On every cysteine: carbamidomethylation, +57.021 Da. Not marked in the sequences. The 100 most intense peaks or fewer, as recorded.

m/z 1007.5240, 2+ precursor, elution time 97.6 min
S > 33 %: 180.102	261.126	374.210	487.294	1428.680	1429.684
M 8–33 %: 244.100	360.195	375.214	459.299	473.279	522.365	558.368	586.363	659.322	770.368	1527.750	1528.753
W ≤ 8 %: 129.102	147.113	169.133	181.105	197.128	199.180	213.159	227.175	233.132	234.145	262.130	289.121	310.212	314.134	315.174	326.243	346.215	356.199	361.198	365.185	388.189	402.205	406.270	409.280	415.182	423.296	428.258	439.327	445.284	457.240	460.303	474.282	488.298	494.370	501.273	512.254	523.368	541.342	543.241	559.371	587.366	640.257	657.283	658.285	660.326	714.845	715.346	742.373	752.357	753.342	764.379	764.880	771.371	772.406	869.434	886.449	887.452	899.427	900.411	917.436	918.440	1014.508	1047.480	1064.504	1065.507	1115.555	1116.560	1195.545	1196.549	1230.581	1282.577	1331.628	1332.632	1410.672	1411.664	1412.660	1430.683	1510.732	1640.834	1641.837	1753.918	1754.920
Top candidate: LM[Oxidation]IIVPTDTQNIFFMSK (0.99)
Calculated monoisotopic mass: 2013.0315 Da | Explained intensity: 81% | Bonds covered: 15 of 16 | Source protein: Alpha-1-antichymotrypsin (SERPINA3, P01011) | Measured neutral mass: 2013.033 Da | Residues the ladder does not order: L1-M2
Peak assignments:
129.10  y1-H2O
147.11  y1
197.13  b2-CH4SO
199.18  II-CO internal
213.16  IV internal
227.18  II internal
233.13  a2
234.15  y2
261.13  b2
262.13  b2 iso1
310.21  b3-CH4SO
314.13  PTD internal
326.24  IIV internal
346.22  a3
356.20  b3-H2O
365.19  y3
374.21  b3
375.21  b3 iso1
415.18  PTDT internal
423.30  b4-CH4SO
457.24  TQNI internal
459.30  a4
460.30  a4 iso1
473.28  M[Oxidation]IIV internal
474.28  M[Oxidation]IIV internal iso1
487.29  b4
488.30  b4 iso1
512.25  y4
522.37  b5-CH4SO
523.37  b5-CH4SO iso1
543.24  PTDTQ internal
558.37  a5
559.37  a5 iso1
586.36  b5
587.37  b5 iso1
657.28  PTDTQN internal
658.29  PTDTQN internal iso1
659.32  y5
660.33  y5 iso1
714.85  y12²⁺
715.35  y12²⁺ iso1
764.38  y13²⁺
764.88  y13²⁺ iso1
772.41  y6
886.45  y7
887.45  y7 iso1
1014.51  y8
1115.56  y9
1116.56  y9 iso1
1230.58  y10
1331.63  y11
1332.63  y11 iso1
1410.67  y12-H2O
1411.66  y12-NH3
1412.66  y12-NH3 iso1
1428.68  y12
1429.68  y12 iso1
1430.68  y12 iso2
1510.73  y13-NH3
1527.75  y13
1528.75  y13 iso1
1640.83  y14
1641.84  y14 iso1
1753.92  y15
1754.92  y15 iso1

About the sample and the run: The analysed material came from Homo sapiens. Sample conditions: extract: depleted plasma, basic reversed-phase peptide fraction; fraction: 1. Fragmentation | HCD.